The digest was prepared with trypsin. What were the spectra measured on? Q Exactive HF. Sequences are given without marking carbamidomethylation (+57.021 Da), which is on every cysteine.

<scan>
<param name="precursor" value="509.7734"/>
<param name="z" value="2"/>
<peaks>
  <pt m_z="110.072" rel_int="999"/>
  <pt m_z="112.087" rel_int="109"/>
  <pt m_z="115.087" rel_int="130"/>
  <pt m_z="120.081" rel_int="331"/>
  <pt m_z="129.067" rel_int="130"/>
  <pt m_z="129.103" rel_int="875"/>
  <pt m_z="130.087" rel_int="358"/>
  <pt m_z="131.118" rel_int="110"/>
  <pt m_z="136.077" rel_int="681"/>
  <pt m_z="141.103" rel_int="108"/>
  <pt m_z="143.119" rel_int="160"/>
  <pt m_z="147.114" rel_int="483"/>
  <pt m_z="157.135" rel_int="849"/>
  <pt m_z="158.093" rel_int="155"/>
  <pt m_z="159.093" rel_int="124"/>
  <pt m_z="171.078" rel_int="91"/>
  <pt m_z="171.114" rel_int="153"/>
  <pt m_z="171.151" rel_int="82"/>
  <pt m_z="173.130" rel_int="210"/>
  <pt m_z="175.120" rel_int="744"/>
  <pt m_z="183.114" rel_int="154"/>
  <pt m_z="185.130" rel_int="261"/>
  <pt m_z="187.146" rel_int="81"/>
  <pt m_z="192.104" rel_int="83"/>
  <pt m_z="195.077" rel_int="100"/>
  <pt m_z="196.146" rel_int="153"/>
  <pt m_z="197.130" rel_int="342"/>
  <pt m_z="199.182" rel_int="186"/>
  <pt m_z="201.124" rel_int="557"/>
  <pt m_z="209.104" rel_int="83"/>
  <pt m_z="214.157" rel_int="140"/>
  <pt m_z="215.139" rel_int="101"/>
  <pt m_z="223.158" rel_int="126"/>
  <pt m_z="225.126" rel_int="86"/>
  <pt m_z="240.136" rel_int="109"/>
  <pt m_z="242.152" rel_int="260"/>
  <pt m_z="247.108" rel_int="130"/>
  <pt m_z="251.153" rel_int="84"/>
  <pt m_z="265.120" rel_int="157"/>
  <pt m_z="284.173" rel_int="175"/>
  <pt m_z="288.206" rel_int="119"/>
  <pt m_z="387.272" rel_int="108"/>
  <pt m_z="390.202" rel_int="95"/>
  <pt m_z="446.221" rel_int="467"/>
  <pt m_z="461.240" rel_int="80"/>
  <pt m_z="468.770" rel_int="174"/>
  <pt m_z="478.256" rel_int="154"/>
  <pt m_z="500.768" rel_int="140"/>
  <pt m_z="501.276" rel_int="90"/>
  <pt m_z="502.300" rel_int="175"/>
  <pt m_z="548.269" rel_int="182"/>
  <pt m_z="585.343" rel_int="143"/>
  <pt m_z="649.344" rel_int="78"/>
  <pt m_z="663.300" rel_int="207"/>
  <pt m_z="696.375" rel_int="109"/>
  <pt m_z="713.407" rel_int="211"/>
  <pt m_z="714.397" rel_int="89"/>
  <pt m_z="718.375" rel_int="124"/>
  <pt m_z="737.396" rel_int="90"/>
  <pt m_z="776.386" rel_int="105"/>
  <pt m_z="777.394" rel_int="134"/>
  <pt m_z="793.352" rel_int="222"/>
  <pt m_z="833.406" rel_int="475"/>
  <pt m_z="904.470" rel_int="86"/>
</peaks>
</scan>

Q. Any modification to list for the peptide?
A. Yes, the following: oxidation on M4.

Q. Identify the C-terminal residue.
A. Arginine, written R.

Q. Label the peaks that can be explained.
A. 175.120 is y1+, 288.206 is y2+, 387.272 is y3+, 502.300 is y4+, 649.344 is y5+, 777.394 is y6+, 242.152 is b2+, 158.093 is y1-NH3+, 585.343 is y5-CH4SO+, 225.126 is b2-NH3+, 214.157 is a2+, 500.768 is precursor-H2O++, 112.087 is imm(R-NH3)

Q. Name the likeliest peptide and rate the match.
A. QLQM(+15.99)DVIR [0.99]

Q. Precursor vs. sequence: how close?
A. theoretical_mz=509.7711; error=+4.4 ppm.

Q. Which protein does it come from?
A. Twinfilin-1 (TWF1, Q12792), residues 286 to 293.

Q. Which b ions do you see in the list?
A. b2.